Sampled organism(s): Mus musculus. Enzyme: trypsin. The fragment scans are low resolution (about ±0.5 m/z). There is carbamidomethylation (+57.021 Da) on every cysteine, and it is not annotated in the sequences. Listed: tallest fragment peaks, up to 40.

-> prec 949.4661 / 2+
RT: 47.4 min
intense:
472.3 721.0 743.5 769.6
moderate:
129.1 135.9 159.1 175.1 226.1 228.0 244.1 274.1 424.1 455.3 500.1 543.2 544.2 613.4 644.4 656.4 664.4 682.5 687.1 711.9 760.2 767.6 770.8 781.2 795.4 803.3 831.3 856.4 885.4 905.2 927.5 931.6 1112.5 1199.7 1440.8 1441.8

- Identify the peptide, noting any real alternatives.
  SADSPPGSSGQALSLAPAER, 99%

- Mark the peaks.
  175.1 -> y1 | 472.3 -> y4 | 543.2 -> y5 | 656.4 -> y6 | 743.5 -> y7 | 856.4 -> y8 | 927.5 -> y9 | 1112.5 -> y11 | 1199.7 -> y12 | 1440.8 -> y15 | 721.0 -> y15++ | 769.6 -> y16++ | 159.1 -> b2 | 274.1 -> b3 | 455.3 -> y4-NH3 | 1441.8 -> y15 isotope

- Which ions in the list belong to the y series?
  y1, y4, y5, y6, y7, y8, y9, y11, y12, y15 and y16.

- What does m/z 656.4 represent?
  The identity of the m/z 656.4 peak is y6: the last 6 residues (LAPAER), charge 1+.

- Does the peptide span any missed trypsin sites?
  It has none.